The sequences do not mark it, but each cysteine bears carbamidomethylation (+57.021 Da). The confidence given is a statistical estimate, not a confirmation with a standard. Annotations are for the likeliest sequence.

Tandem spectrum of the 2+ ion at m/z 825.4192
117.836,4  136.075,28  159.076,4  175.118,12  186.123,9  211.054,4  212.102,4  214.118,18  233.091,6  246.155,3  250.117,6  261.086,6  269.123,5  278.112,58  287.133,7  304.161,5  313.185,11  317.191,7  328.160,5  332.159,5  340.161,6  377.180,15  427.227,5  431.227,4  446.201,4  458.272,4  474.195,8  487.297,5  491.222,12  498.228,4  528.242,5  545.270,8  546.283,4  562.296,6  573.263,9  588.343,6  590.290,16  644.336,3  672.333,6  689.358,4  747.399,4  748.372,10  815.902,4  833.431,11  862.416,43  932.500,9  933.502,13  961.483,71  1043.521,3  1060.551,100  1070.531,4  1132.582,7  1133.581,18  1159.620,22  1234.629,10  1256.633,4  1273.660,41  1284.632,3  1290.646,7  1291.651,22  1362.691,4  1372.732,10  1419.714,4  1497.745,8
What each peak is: y1 +R (175.12) | y2 +A (246.16) | y3 +A (317.19) | y5 +GL (487.30) | y6 +T (588.34) | y7 +C (748.37) | y8 +N (862.42) | y9 +V (961.48) | y10 +V (1060.55) | y11 +V (1159.62) | y12 +N (1273.66) | y13 +V (1372.73) | b2 +YN (278.11) | b3 +V (377.18) | b4 +N (491.22) | b5 +V (590.29) | b6 +V (689.36) | y10-17 (1043.52) | y12-17 (1256.63) | b2-17 (261.09) | b4-17 (474.20) | b5-17 (573.26) | b6-17 (672.33) | a2 (250.12) | a5 (562.30) | internal TG (159.08) | internal NV-28 (186.12) | internal NV (214.12) | internal VNV (313.19) | internal NVN (328.16) | internal NVNV (427.23) | Imm-Y (136.08)
Rank 1: YNVNVVVNCTGLAAR (firm)
Error: -7.1 ppm
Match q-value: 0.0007
Residues the ladder does not order: Y1-N2, G11-L12

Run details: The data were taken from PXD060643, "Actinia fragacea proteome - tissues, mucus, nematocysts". Biological source: Actinia fragacea. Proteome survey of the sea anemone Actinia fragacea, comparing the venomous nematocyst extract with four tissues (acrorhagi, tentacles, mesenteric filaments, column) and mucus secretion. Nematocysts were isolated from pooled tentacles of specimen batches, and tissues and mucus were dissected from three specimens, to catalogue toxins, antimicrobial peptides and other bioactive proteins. Recorded for this sample: extract: SDT buffer protein extract, trypsin digest. Digestion was done with trypsin. Instrument: Q Exactive HF, HCD.